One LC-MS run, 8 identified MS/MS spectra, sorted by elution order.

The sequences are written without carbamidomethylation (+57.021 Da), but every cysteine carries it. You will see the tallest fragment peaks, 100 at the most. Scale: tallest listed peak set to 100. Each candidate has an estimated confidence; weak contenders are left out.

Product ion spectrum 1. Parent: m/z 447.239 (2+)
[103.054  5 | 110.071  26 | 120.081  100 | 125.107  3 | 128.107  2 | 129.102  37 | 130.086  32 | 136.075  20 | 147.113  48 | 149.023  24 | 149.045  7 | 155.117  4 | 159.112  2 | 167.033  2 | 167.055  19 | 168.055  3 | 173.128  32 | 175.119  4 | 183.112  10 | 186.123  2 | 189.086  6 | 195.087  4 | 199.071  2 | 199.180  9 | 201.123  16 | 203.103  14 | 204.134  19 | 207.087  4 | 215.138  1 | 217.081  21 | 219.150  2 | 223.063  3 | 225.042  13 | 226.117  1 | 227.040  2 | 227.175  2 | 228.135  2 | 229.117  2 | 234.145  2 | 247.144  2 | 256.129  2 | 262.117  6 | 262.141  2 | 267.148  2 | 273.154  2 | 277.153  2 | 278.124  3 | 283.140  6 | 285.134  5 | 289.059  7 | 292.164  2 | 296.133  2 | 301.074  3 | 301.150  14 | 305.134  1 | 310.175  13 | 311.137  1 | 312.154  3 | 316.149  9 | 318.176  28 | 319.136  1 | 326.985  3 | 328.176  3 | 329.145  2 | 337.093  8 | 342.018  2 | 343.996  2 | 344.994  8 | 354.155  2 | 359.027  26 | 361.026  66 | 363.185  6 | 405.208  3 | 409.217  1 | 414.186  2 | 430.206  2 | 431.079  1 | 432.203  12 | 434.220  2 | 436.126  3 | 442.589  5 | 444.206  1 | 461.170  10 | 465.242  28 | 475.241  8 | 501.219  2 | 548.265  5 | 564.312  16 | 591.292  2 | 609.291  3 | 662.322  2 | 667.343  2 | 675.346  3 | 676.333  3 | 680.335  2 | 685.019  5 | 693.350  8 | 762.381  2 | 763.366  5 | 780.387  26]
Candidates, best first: {"LSEVFNGK": 0.99}
Protein: 4Fe-4S ferredoxin-type domain-containing protein (HMPREF9195_02062, A0AA87TFS3)
Location: 339-346
Order not fixed by the main ion series: none
Fragment ions: y1+ at 147.113; y2+ at 204.134; y3+ at 318.176; y4+ at 465.242; y5+ at 564.312; y6+ at 693.350; y7+ at 780.387; b2+ at 201.123; y1-H2O+ at 129.102; y1-NH3+ at 130.086; y2-H2O+ at 186.123; y3-NH3+ at 301.150; y6-H2O+ at 675.346; y6-NH3+ at 676.333; y7-H2O+ at 762.381; y7-NH3+ at 763.366; b2-H2O+ at 183.112; b3-H2O+ at 312.154; a2+ at 173.128; internal SE-CO at 189.086; internal SE-H2O at 199.071; internal SE at 217.081; internal VF-CO at 219.150; internal EV at 229.117; internal VF at 247.144; internal FN at 262.117; internal SEV at 316.149; internal FNG at 319.136; immonium F at 120.081
Likely co-fragmented peptide: GHTLEAALNATDK [z=3] - b2+ at 195.087; b3+ at 296.133; y3+ at 363.185; b4+ at 409.217; y4+ at 434.220; y5+ at 548.265; b7+ at 680.335

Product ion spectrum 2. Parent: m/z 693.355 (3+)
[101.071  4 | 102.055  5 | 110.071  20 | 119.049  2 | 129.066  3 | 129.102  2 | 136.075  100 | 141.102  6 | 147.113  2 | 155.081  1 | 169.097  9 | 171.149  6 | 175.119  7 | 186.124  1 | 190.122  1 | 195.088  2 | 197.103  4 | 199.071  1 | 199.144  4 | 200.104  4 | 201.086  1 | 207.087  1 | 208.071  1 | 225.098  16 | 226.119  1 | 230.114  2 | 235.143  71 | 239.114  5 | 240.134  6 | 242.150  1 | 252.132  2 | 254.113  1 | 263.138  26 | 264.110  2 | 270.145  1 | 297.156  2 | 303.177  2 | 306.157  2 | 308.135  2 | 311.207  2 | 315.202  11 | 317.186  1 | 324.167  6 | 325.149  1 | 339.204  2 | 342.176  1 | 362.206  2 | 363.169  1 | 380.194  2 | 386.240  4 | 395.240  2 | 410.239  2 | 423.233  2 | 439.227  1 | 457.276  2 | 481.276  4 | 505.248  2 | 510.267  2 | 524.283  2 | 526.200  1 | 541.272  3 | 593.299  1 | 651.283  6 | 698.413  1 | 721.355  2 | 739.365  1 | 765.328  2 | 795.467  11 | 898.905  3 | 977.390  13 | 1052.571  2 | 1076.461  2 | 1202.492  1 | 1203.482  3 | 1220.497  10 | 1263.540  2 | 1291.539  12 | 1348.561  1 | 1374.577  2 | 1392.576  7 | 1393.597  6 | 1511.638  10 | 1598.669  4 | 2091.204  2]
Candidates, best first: {"QAAAPATQSEAGAEPAAVAAPAK": 0.90}
Protein: Ion-translocating oxidoreductase complex subunit E (rnfE, A0AA87NNU9)
Location: 247-269
Order not fixed by the main ion series: Q1-A2, T7-Q8, S9-A11, G12-E14, A16-V18, P21-A22
Fragment ions: y1+ at 147.113; y3+ at 315.202; y4+ at 386.240; y5+ at 457.276; y8+ at 698.413; y9+ at 795.467; y12+ at 1052.571; b2+ at 200.104; b4+ at 342.176; b5+ at 439.227; b6+ at 510.267; b8+ at 739.365; y1-H2O+ at 129.102; b3-NH3+ at 254.113; b4-H2O+ at 324.167; b4-NH3+ at 325.149; b7-H2O+ at 593.299; b8-H2O+ at 721.355; a1+ at 101.071; immonium E at 102.055

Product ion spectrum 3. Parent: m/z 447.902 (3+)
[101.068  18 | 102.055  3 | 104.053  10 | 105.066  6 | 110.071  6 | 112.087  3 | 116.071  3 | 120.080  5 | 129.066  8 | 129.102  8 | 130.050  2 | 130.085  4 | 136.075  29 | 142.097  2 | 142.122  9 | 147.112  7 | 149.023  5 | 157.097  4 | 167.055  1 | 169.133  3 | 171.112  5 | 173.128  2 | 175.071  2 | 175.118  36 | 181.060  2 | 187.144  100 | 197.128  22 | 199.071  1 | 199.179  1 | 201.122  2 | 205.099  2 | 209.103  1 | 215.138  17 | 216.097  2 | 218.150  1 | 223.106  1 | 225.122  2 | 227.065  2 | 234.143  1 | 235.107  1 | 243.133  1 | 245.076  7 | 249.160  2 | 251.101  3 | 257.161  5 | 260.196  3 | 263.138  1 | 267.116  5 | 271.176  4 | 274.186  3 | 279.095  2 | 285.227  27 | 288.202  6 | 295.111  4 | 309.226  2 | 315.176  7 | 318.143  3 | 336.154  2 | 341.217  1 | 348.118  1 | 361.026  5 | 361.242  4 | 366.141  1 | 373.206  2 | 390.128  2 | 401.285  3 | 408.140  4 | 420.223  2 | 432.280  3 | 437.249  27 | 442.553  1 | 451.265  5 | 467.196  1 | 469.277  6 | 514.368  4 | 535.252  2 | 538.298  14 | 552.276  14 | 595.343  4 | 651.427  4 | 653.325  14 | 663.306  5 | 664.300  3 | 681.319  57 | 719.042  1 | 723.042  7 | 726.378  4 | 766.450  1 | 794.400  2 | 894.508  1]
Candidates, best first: {"SQTMQDHLILR": 0.85}
Protein: Aspartate--tRNA(Asp/Asn) ligase (aspS, A0AA87TEY6)
Location: 138-148
Order not fixed by the main ion series: S1-Q2, T3-M4
Fragment ions: y1+ at 175.118; y2+ at 288.202; y3+ at 401.285; y4+ at 514.368; y5+ at 651.427; y6+ at 766.450; y7+ at 894.508; b2+ at 216.097; y2-NH3+ at 271.176; b2-NH3+ at 199.071; immonium M at 104.053; immonium H at 110.071; immonium R-NH3 at 112.087
Likely co-fragmented peptide: AVMYATLK [z=2] - y1+ at 147.112; b2+ at 171.112; y2+ at 260.196; y3+ at 361.242; y4+ at 432.280; y5+ at 595.343; y6+ at 726.378

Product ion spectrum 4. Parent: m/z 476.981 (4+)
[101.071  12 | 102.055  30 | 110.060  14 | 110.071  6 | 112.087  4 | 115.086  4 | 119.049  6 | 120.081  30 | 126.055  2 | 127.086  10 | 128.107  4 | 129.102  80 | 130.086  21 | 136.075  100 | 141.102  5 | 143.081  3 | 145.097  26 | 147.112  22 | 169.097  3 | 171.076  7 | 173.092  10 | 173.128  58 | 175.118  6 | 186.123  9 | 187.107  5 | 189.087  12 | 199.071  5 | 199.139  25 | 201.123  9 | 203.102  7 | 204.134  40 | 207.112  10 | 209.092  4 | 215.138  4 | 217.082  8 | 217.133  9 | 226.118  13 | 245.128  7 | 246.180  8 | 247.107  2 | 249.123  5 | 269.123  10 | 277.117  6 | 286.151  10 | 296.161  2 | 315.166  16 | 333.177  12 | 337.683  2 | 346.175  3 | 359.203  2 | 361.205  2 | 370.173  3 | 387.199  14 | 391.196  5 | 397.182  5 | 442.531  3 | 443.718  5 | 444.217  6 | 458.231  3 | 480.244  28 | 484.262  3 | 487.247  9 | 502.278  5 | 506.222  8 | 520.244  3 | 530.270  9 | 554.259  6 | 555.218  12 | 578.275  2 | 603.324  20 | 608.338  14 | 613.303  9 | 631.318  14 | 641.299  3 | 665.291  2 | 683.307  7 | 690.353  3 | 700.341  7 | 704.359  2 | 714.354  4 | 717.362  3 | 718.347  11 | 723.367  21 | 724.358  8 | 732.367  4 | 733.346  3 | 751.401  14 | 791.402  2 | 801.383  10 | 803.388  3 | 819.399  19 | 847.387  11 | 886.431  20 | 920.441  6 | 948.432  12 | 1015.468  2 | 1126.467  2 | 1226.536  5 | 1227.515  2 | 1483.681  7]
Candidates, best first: {"ATERPFTSEYDKFEGK": 0.99}
Protein: Multifunctional fusion protein (msrB, A0AA87NRN5)
Location: 240-255
Order not fixed by the main ion series: A1-T2, E3-R4, P5-S8
Fragment ions: y1+ at 147.112; y2+ at 204.134; y3+ at 333.177; y4+ at 480.244; y5+ at 608.338; y6+ at 723.367; y7+ at 886.431; y7++ at 443.718; y8+ at 1015.468; y14+++ at 578.275; b2+ at 173.092; b4+ at 458.231; y1-H2O+ at 129.102; y1-NH3+ at 130.086; y2-H2O+ at 186.123; y2-NH3+ at 187.107; y3-H2O+ at 315.166; y5-NH3++ at 296.161; a2+ at 145.097; internal PFT at 346.175; internal TER at 387.199; internal DKF at 391.196; internal RPFT at 502.278; internal ERPF at 530.270; internal YDKF at 554.259; immonium E at 102.055; immonium R-NH3 at 112.087; immonium F at 120.081; immonium Y at 136.075

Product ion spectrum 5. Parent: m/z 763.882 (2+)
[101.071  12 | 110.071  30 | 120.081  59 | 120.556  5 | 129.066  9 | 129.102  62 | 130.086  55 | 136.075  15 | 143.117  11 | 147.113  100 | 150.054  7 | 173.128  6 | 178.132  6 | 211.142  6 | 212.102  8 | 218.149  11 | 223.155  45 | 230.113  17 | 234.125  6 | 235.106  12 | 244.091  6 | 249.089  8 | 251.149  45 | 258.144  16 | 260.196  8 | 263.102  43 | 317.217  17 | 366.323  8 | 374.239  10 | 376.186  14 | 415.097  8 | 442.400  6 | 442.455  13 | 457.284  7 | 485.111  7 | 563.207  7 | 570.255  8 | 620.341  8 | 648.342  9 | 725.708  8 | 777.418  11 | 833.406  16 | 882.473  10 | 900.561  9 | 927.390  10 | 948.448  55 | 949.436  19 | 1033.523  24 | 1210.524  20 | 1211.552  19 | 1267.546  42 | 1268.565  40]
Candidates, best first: {"RTNLYGAGDFDGIK": 0.90}
Protein: Carbamoyltransferase YgeW (HMPREF9195_00459, A0AA87TH88)
Location: 282-295
Order not fixed by the main ion series: R1-Y5, G6-A7, G8-D9, F10-D11
Fragment ions: y1+ at 147.113; y2+ at 260.196; y3+ at 317.217; y7++ at 376.186; b5+ at 648.342; b9+ at 948.448; b12+ at 1267.546; y1-H2O+ at 129.102; y1-NH3+ at 130.086; internal AGD at 244.091; immonium F at 120.081; immonium Y at 136.075

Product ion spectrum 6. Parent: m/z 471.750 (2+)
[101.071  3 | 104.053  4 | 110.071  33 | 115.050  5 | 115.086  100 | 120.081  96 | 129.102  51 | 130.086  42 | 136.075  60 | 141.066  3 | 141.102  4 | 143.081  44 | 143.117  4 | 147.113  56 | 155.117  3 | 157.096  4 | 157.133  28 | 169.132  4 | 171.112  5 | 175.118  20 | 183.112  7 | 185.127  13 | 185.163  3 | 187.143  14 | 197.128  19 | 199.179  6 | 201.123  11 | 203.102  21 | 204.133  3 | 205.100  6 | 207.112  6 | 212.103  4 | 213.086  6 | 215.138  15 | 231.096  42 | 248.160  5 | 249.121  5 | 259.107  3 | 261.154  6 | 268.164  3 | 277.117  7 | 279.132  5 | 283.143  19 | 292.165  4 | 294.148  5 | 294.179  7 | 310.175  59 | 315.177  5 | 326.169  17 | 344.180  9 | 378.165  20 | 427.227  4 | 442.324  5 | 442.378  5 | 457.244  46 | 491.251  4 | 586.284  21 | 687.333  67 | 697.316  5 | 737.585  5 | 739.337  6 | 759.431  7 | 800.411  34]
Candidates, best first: {"AALTEFYK": 0.99}
Protein: Uncharacterized protein (HMPREF9195_02122, A0AA87TFU0)
Location: 112-119
Order not fixed by the main ion series: none
Fragment ions: y1+ at 147.113; y2+ at 310.175; y3+ at 457.244; y4+ at 586.284; y5+ at 687.333; y6+ at 800.411; b2+ at 143.081; y1-H2O+ at 129.102; y1-NH3+ at 130.086; y2-H2O+ at 292.165; y7-H2O++ at 427.227; a2+ at 115.086; internal AL-CO at 157.133; internal AL at 185.127; internal LT-CO at 187.143; internal LT-H2O at 197.128; internal TE-CO at 203.102; internal TE-H2O at 213.086; internal LT at 215.138; internal TE at 231.096; internal EF-CO at 249.121; internal EF-H2O at 259.107; internal EF at 277.117; internal LTE-H2O at 326.169; internal LTE at 344.180; internal TEF at 378.165; internal LTEF at 491.251; immonium F at 120.081; immonium Y at 136.075

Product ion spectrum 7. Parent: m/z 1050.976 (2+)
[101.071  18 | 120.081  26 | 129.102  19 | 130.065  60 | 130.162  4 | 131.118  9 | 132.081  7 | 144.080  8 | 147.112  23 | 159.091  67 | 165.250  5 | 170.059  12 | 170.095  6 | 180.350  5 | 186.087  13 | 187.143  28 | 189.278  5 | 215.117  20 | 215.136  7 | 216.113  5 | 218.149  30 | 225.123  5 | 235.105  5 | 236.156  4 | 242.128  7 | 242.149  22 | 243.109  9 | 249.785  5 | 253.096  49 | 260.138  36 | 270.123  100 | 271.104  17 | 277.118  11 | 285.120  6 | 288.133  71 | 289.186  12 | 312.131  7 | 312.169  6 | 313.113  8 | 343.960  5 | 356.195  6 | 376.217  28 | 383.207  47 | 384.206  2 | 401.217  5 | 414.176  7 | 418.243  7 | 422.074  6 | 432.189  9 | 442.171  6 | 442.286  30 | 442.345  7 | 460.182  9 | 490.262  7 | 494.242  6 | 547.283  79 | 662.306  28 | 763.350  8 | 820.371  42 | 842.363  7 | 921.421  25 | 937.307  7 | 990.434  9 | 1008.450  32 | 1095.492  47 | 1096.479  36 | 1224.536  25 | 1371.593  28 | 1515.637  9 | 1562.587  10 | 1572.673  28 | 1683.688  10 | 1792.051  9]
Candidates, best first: {"WTIQGGSFESSTGTDGNSAAK": 0.99}
Protein: BIG2 domain-containing protein (HMPREF9195_01118, A0AA87TEW6)
Location: 179-199
Order not fixed by the main ion series: W1-T2, G6-S7
Fragment ions: y1+ at 147.112; y2+ at 218.149; y3+ at 289.186; y4+ at 376.217; y5+ at 490.262; y6+ at 547.283; y7+ at 662.306; y8+ at 763.350; y9+ at 820.371; y10+ at 921.421; y11+ at 1008.450; y12+ at 1095.492; y13+ at 1224.536; y14+ at 1371.593; y16+ at 1515.637; y17+ at 1572.673; b2+ at 288.133; b3+ at 401.217; y1-H2O+ at 129.102; y11-H2O+ at 990.434; y18-NH3+ at 1683.688; y18-NH3++ at 842.363; b2-H2O+ at 270.123; b3-H2O+ at 383.207; a2+ at 260.138; internal QG at 186.087; internal TI-CO at 187.143; internal TI at 215.136; internal SF at 235.105; internal IQ at 242.149; internal QGG at 243.109; internal FE at 277.118; immonium Q at 101.071; immonium F at 120.081; immonium W at 159.091

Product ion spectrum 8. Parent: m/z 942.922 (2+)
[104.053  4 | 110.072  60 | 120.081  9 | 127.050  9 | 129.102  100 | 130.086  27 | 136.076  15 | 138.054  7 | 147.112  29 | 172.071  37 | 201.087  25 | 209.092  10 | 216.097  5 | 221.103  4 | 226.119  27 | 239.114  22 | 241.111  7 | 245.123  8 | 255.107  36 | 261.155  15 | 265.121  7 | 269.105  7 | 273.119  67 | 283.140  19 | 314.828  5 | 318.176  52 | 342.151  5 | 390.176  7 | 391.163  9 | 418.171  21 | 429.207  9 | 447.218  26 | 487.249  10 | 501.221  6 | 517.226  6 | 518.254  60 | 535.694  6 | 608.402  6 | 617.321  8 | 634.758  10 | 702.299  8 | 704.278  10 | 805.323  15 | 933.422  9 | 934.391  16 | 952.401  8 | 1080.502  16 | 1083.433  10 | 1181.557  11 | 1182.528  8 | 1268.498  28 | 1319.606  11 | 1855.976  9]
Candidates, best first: {"GNTYMHTFMNAVAEGNK": 0.99}
Protein: Carbamoyltransferase YgeW (HMPREF9195_00459, A0AA87TH88)
Location: 131-147
Order not fixed by the main ion series: G1-N2, Y4-H6, N10-A11
Fragment ions: y1+ at 147.112; y2+ at 261.155; y3+ at 318.176; y4+ at 447.218; y5+ at 518.254; y6+ at 617.321; y10+ at 1080.502; y11+ at 1181.557; b2+ at 172.071; b3+ at 273.119; b6+ at 704.278; b7+ at 805.323; b8+ at 952.401; b9+ at 1083.433; b11+ at 1268.498; b11++ at 634.758; y1-H2O+ at 129.102; y1-NH3+ at 130.086; y4-H2O+ at 429.207; y5-NH3+ at 501.221; b3-H2O+ at 255.107; b4-H2O+ at 418.171; a3+ at 245.123; prec-NH3++ at 934.391; internal AE at 201.087; internal NT at 216.097; internal HT-H2O at 221.103; internal HT at 239.114; internal MH-CO at 241.111; internal MH at 269.105; immonium M at 104.053; immonium H at 110.072; immonium F at 120.081; immonium Y at 136.076

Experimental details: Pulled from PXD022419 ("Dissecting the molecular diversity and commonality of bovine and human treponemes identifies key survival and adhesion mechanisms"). Conditions of this sample: material: cell pellet. Digestion of the proteins employed trypsin. Mass spectrometer: Q Exactive.